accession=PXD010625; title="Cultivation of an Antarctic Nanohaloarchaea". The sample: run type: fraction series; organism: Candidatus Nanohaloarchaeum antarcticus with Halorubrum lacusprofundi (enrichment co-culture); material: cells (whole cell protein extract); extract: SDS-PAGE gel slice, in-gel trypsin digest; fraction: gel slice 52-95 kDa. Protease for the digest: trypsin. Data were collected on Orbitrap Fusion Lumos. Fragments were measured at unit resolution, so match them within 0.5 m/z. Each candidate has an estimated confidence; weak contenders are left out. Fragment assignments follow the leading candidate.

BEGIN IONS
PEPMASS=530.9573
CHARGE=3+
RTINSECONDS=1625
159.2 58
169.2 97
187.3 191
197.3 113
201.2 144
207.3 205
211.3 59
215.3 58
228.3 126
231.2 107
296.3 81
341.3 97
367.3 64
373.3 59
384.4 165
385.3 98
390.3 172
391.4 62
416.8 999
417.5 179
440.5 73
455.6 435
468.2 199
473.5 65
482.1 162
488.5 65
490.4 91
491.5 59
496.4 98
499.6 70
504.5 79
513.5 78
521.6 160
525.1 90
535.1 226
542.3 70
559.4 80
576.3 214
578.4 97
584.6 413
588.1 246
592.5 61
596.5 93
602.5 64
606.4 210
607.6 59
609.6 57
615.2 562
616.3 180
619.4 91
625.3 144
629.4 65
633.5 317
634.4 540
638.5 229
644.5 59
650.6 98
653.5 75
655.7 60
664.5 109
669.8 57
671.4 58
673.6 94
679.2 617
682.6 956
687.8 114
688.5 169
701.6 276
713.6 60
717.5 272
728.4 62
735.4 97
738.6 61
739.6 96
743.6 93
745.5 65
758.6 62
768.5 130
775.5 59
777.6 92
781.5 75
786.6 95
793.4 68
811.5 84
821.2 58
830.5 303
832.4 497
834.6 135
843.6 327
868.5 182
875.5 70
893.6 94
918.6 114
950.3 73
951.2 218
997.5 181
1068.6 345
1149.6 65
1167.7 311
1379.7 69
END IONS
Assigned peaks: b2-NH3 = 211.3 | b2 = 228.3 | y2 = 341.3 | y10+++ = 390.3 | y3 = 440.5 | b9++ or y12+++ = 455.6 | y8-H2O++ = 490.4 | y8++ = 499.6 | precursor-H2O+++ = 525.1 | y9++ = 535.1 | b11++ or b6-H2O = 576.3 | y10++ = 584.6 | y11++ = 633.5 | y5-H2O = 664.5 | y12-H2O++ = 673.6 | y12++ or y5 = 682.6 | y13++ = 739.6 | y6 = 781.5 | b8-NH3 = 793.4 | y7 = 868.5 | y8 = 997.5 | y9 = 1068.6 | y10-H2O = 1149.6 | y10 = 1167.7
Candidate peptides:
1. INPVVAESVNQVH[+57.0215]K 0.65
2. something unlisted 0.35